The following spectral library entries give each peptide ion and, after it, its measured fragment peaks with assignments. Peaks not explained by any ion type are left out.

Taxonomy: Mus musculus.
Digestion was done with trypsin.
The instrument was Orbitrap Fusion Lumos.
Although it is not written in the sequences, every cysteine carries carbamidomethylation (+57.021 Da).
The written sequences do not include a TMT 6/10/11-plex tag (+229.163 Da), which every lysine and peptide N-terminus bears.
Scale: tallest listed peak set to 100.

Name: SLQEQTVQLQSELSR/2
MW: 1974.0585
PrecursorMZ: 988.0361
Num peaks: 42
175.119 47 y1
228.134 14 VQ internal
230.170 100 tag ion
242.150 16 LQ internal
245.124 18 y2-NH3
262.150 19 y2
289.206 33 a1
317.201 89 b1
329.181 15 QTV internal
375.234 36 y3
402.290 33 a2
412.275 14 b2-H2O
430.285 59 b2
499.251 10 LQEQ internal
530.350 27 a3
558.344 73 b3
591.309 22 y5
659.391 26 a4
687.386 71 b4
719.366 22 y6
787.451 22 a5
815.444 60 b5
832.451 32 y7
888.501 15 a6
898.480 25 b6-H2O
916.493 54 b6
943.480 12 y8-NH3
960.507 43 y8
997.550 17 b7-H2O
1015.560 53 b7
1059.576 33 y9
1143.619 56 b8
1160.624 36 y10
1256.702 17 b9
1271.659 21 y11-NH3
1288.684 45 y11
1399.718 13 y12-H2O
1417.723 50 y12
1528.759 18 y13-NH3
1545.786 39 y13
1658.861 22 y14
1713.929 12 b13
Certainty: 99%

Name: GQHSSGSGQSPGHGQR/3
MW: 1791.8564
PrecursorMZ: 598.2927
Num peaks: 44
110.071 35 imm(H)
175.119 13 y1
186.087 8 GQ internal
230.170 5 tag ion
273.119 5 SGQ internal
287.191 12 b1
326.169 19 y6 2+
360.198 29 y3
363.690 17 b5 2+
369.685 9 y7 2+
383.195 26 b6-H2O 2+
387.255 21 a2
392.200 18 b6 2+
415.250 78 b2
435.716 9 b7 2+
455.222 20 b8-H2O 2+
464.227 17 b8 2+
477.219 5 PGHGQ internal
497.257 29 y4
519.249 9 b9-H2O 2+
524.314 18 a3
552.308 83 b3
554.279 28 y5
621.329 17 b4-H2O
634.304 11 y6-NH3
639.340 45 b4
651.331 100 y6
708.360 26 b5-H2O
726.371 9 b5
738.363 47 y7
783.394 9 b6
849.395 8 y8-NH3
852.414 26 b7-H2O
866.421 10 y8
870.427 6 b7
906.416 7 y9-NH3
923.442 22 y9
927.446 15 b8
1010.474 12 y10
1055.504 23 b9
1067.495 24 y11
1124.527 13 b10-H2O
1154.526 25 y12
1241.562 10 y13
Certainty: 99%

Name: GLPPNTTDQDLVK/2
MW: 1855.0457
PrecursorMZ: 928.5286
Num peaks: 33
212.102 5 PN internal
230.170 58 tag ion
244.093 4 DQ internal
259.196 18 a1
287.191 98 b1
309.155 9 PPN internal
313.150 6 PNT internal
372.280 100 a2
376.275 58 y1
400.275 100 b2
410.203 6 PPNT internal
460.167 3 TDQD internal
469.332 3 a3
475.344 17 y2
497.327 14 b3
511.249 4 PPNTT internal
588.427 31 y3
626.277 14 PPNTTD internal
703.455 11 y4
708.423 3 b5
728.895 16 y11 2+
809.466 3 b6
814.494 6 y5-NH3
831.513 18 y5
946.538 9 y6
1025.544 5 b8
1047.586 5 y7
1262.677 5 y9
1268.633 4 b10
1359.727 8 y10
1381.721 6 b11
1439.766 7 y11-NH3
1456.783 15 y11
Certainty: 99%